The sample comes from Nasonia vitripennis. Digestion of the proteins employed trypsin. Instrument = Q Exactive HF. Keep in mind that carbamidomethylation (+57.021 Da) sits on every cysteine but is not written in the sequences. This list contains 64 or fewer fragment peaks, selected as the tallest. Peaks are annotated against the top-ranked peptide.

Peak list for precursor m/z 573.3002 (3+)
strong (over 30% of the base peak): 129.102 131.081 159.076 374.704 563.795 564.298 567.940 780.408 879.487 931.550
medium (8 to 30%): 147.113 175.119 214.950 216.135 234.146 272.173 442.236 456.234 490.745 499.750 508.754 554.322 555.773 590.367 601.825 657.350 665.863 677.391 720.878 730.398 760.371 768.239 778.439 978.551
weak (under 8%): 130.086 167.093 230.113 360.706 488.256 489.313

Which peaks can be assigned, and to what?
175.119 = y1 | 489.313 = y4 | 590.367 = y5 | 677.391 = y6 | 778.439 = y7 | 879.487 = y8 | 978.551 = y9 | 601.825 = y11++ | 665.863 = y12++ | 780.408 = y14++ | 159.076 = b2 | 657.350 = y12-NH3++ | 720.878 = y13-H2O++ | 131.081 = a2

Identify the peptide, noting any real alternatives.
SATQQSHVTTSTVSKR
Estimated confidence: near certain, 99%
Alternative assignments: none in contention

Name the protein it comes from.
Moesin/ezrin/radixin homolog 1 (A0A7M7HAB9), residues 1075 to 1090.

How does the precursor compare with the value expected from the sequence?
By calculation the m/z is 573.2991, which means an error of +1.9 ppm.

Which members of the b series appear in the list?
b2.